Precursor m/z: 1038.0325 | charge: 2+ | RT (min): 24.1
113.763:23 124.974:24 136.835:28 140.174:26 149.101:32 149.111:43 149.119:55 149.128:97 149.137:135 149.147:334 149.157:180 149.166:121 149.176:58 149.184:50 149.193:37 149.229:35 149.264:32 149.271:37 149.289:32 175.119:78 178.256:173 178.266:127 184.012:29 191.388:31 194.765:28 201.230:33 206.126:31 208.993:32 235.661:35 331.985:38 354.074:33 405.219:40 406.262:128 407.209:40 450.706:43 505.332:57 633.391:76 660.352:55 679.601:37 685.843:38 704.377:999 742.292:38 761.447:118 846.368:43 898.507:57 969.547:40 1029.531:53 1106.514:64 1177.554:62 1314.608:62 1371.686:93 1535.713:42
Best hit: (tmtpro)-TVQQHAGETDPVTTMR (confidence 99%)
Elemental formula: C80[13C]7H144N24[15N]2O30S
Mass error: +3.2 ppm
Explained intensity: 44%
Backbone bonds with an ion: 9 of 15
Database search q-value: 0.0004
Neutral mass: 2074.050 Da
Peak assignments: y1 at 175.119; y3 at 407.209; y6 at 704.377; y10 at 1106.514; y11 at 1177.554; y12 at 1314.608; b1 at 406.262; b2 at 505.332; b3 at 633.391; b4 at 761.447; b5 at 898.507; b6 at 969.547; b10 at 1371.686

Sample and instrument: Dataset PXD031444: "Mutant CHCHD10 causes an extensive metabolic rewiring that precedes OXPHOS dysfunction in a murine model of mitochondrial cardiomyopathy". The material is from Mus musculus. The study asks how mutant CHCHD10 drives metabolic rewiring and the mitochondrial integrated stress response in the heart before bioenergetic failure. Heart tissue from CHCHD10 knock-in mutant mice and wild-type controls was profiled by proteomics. Sample conditions: material: heart. Proteins were subjected to digestion with trypsin. The peptide ions were fragmented by HCD; the mass spectrometer was Orbitrap Fusion Lumos.